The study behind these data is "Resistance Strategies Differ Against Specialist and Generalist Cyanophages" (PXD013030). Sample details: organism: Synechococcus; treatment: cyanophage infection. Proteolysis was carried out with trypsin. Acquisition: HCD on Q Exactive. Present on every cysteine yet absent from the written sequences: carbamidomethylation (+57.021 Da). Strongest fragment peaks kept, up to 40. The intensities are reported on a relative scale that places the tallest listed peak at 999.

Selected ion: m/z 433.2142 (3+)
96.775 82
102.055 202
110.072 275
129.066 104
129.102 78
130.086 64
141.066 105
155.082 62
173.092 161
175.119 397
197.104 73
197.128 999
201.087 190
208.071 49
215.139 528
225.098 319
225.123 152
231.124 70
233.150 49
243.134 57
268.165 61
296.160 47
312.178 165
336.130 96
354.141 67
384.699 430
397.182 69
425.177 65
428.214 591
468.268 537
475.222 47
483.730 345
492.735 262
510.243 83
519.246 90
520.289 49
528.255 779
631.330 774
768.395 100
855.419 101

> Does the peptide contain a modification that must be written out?
The answer is no.

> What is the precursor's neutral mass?
1296.621 Da, the result of (m/z minus 1.00728) times 3.

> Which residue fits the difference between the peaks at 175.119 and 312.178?
The difference is 137.059, which corresponds to histidine (H), residue mass 137.059.

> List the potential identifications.
1. ELAESHYGVHR (secure, 99%)

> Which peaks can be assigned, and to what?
{"y_9²⁺": 528.26, "y_5": 631.33, "y_7²⁺": 428.21, "y_4": 468.27, "a_2": 215.14, "y_6²⁺": 384.70, "y_1": 175.12, "y_8-H2O²⁺": 483.73, "internal SH": 225.10, "imm. H": 110.07, "y_8²⁺": 492.74, "a_1": 102.06, "internal AE": 201.09, "y_2": 312.18, "internal AE-CO": 173.09, "b_2-H2O": 225.12, "y_7": 855.42, "y_6": 768.40, "internal ESH-H2O": 336.13, "y_9-H2O²⁺": 519.25, "internal SH-CO": 197.10, "internal ESH": 354.14, "internal AESH": 425.18, "b_2": 243.13, "b_3-H2O": 296.16}

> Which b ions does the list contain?
b2.

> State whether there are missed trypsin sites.
Zero.

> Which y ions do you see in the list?
y1, y2, y4, y5, y6, y7, y8 and y9.

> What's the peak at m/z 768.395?
Assignment for m/z 768.395: y_6, i.e. the last 6 residues (HYGVHR), charge 1+.